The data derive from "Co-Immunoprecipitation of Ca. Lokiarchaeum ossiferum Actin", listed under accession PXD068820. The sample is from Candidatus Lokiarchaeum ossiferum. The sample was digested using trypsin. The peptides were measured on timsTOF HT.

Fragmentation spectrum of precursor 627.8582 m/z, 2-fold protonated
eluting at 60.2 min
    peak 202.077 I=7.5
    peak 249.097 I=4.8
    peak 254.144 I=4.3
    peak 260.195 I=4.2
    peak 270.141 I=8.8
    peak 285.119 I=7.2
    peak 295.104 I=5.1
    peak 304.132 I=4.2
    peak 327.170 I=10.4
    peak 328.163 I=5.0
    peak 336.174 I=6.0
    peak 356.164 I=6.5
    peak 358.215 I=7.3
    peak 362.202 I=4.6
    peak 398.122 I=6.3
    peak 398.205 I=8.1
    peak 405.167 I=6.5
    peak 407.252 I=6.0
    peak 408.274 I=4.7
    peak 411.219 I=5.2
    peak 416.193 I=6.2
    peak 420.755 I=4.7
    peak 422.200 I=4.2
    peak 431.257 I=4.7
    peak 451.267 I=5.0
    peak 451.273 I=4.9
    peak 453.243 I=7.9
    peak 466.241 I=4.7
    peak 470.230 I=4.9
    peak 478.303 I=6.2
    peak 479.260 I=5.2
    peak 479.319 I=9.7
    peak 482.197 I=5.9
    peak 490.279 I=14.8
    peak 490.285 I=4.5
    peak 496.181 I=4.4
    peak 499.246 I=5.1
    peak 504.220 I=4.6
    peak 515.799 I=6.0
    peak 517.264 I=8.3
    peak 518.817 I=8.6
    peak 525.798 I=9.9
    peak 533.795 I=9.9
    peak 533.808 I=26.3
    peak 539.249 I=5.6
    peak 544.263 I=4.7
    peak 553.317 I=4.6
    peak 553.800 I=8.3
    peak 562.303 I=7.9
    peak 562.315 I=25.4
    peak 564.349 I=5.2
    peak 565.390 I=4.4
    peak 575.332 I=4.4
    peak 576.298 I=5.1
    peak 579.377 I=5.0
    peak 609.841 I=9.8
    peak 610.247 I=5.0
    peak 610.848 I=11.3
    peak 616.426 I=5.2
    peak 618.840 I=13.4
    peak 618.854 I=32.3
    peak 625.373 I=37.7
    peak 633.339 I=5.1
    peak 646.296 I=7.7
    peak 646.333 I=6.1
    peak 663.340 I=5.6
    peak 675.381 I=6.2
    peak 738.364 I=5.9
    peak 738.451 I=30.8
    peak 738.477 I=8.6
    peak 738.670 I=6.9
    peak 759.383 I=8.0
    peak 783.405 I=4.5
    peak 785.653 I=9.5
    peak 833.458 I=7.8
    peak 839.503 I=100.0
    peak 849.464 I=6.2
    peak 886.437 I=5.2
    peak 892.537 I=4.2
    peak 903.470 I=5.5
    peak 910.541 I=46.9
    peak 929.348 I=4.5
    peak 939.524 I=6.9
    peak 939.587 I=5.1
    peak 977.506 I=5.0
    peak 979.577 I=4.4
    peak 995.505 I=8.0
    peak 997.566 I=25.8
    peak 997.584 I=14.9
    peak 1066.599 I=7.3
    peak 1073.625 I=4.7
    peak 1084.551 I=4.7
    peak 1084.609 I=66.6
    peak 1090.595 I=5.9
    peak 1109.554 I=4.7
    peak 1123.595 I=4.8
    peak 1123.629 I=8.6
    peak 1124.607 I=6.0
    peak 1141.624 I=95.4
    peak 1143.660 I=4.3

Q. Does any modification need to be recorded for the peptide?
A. No reportable modification.

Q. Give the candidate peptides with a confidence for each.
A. IGSSATIFAFLK
Chance of being right: 99%

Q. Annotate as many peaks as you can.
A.
839.503 → y7+
1141.624 → y11+
1084.609 → y10+
910.541 → y8+
625.373 → y5+
618.854 → precursor-H2O++
738.451 → y6+
997.566 → y9+
562.315 → y11-H2O++
327.170 → b4-H2O+
533.795 → y10-H2O++
1123.629 → y11-H2O+
517.264 → b6+
398.205 → b5-H2O+
995.505 → b10+
1066.599 → y10-H2O+
478.303 → y4+
1124.607 → y11-NH3+
1090.595 → b11-H2O+
499.246 → b6-H2O+
977.506 → b10-H2O+
490.285 → y9-H2O++
979.577 → y9-H2O+
260.195 → y2+
892.537 → y8-H2O+